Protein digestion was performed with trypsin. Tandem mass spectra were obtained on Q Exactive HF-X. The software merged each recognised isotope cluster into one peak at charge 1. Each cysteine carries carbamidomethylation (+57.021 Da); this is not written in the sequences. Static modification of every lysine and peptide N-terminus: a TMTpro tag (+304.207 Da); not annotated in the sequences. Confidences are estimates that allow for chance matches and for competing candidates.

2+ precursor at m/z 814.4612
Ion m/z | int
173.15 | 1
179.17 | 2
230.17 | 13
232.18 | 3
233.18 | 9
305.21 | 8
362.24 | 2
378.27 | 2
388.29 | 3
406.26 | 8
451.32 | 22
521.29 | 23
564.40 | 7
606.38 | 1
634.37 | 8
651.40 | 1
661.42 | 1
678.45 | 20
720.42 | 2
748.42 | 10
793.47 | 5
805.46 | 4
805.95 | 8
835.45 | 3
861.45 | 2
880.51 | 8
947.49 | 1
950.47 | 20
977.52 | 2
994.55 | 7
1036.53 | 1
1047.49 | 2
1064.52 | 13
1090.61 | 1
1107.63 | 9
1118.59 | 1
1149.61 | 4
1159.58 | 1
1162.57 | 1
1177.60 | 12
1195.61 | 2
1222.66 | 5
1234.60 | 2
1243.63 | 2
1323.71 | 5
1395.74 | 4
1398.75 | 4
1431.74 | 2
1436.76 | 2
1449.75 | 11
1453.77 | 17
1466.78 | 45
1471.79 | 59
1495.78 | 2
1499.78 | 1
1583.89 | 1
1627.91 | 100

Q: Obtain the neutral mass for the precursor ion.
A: Mass (neutral) 1626.908 Da, computed as (m/z − 1.00728) × 2.

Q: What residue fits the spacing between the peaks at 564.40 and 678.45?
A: Here the gap is 114.05, a match for asparagine (N) with its residue mass of 114.04.

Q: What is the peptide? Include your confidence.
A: TDLNSDNLK
Match confidence: 99%
Other possibilities: none

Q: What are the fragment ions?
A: tag ion (305.21); a1 (378.27); b1 (406.26); y1 (451.32); b2 (521.29); y2 (564.40); a3 (606.38); b3 (634.37); y3-NH3 (661.42); y3 (678.45); a4 (720.42); b4 (748.42); y4 (793.47); prec-H2O++ (805.46); prec-NH3++ (805.95); b5 (835.45); y5 (880.51); b6 (950.47); y6-NH3 (977.52); y6 (994.55); a7 (1036.53); b7-NH3 (1047.49); b7 (1064.52); y7-NH3 (1090.61); y7 (1107.63); a8 (1149.61); b8-H2O (1159.58); b8 (1177.60); y8 (1222.66); prec (1627.91)

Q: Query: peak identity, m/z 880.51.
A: m/z 880.51 is identified as y5, representing the last 5 residues (SDNLK), charge 1+.

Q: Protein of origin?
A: creatine kinase (CKB, A0A9F5N2P9), residues 108 to 116.